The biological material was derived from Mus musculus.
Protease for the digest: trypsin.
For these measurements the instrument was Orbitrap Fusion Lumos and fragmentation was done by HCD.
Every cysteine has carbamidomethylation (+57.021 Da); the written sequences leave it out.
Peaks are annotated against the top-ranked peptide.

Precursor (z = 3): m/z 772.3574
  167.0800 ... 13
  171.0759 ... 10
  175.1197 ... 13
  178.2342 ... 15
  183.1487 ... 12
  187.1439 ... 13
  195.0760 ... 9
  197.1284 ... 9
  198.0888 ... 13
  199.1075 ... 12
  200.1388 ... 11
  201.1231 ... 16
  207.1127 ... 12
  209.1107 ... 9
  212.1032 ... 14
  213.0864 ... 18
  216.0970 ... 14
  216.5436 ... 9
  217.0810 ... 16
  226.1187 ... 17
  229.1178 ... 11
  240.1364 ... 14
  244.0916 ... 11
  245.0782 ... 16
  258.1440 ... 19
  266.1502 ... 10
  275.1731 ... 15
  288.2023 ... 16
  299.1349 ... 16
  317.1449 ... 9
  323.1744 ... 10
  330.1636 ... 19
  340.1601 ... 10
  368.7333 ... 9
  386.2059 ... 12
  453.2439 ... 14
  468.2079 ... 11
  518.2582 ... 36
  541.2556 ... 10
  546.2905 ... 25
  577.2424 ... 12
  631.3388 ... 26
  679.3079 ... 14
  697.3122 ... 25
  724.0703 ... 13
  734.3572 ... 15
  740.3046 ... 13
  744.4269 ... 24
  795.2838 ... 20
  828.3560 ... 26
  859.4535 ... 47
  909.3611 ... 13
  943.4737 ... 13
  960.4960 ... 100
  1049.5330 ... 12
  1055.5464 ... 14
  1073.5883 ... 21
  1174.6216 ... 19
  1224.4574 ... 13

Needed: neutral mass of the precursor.
2314.050 Da. Working: subtract the proton mass 1.00728 from the m/z, then multiply by 3.

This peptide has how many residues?
Number of residues: 20.

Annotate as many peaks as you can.
y2 +QK 275.17
y4 +NE 518.26
y5 +L 631.34
y6 +L 744.43
y7 +D 859.45
y8 +T 960.50
y9 +I 1073.59
y10 +T 1174.62
b7 795.28
y2-NH3 258.14
y3-H2O 386.21
y8-NH3 943.47
b4-H3PO4 340.16
b5-H3PO4 453.24
b7-H3PO4 697.31
b8-H3PO4 828.36
b11-H2O 1224.46
internal SQ-H2O 198.09
internal LD-CO 201.12
internal SQ 216.10
internal TD 217.08
internal LD 229.12
internal NE 244.09
internal DE 245.08
internal SQT-H2O 299.13
internal SQT 317.14
internal ITD 330.16

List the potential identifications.
AAQS[+79.9663]LDEMSQTITDLLNEQK (confidence 0.98)